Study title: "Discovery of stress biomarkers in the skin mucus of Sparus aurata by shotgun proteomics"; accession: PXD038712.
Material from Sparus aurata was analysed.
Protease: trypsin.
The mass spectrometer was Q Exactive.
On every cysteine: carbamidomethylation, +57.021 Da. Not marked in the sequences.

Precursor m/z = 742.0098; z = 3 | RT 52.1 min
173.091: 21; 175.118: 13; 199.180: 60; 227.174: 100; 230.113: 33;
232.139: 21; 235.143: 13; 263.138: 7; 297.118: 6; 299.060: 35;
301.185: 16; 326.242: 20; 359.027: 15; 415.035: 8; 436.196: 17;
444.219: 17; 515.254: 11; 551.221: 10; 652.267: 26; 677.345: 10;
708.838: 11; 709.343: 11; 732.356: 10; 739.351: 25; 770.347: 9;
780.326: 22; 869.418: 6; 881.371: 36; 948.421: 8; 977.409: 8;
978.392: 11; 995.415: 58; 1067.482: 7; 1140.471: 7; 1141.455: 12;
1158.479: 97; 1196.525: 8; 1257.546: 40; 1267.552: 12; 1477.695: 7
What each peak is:
mz,ion
175.118,y1
232.139,y2
444.219,y4
515.254,y5
1067.482,y10
1196.525,y11
1267.552,y12
1477.695,y14
739.351,y14(2+)
948.421,y18(2+)
173.091,b2
230.113,b3
Hits:
1. TAGVSDTDPIAEDAQTHAPDGR | 99%
Molecular formula: C90H142N28O38
Theoretical neutral mass: 2223.0040 Da
Precursor mass error: +1.6 ppm
Matched intensity: 21%
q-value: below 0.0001
From protein: Epithelial stromal interaction 1 (EPSTI1, A0A671YER0)
Residues: 76-97
Protein's organism: Sparus aurata